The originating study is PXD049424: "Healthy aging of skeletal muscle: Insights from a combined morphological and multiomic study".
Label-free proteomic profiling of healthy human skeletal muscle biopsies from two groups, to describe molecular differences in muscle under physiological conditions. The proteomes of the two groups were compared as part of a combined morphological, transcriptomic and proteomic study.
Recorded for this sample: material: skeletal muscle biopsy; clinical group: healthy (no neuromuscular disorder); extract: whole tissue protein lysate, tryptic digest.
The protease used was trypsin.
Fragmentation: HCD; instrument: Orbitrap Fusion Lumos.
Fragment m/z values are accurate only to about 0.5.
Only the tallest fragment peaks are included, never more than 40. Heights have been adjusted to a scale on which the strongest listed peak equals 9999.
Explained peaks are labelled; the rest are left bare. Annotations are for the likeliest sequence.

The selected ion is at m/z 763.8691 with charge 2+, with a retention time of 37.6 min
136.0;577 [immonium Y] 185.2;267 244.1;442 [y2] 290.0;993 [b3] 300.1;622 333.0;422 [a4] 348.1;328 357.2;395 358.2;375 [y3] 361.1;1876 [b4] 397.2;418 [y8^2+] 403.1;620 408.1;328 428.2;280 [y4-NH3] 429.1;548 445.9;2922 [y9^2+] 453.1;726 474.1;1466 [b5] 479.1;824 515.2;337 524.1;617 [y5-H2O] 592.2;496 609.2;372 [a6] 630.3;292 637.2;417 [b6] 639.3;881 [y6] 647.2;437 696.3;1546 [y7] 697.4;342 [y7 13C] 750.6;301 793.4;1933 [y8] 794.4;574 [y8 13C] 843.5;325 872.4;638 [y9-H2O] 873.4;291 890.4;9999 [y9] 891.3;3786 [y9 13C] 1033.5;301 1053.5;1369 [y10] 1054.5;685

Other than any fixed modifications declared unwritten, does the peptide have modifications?
No modification to report.

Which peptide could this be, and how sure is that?
1) ACDALYPPGPPSNPK - very high, 99%

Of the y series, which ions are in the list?
y2, y3, y6, y7, y8, y9 and y10.

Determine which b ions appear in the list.
b3, b4, b5 and b6.

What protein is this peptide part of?
Titin (TTN, Q8WZ42), residues 25923 to 25937.

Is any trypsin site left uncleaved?
None were missed.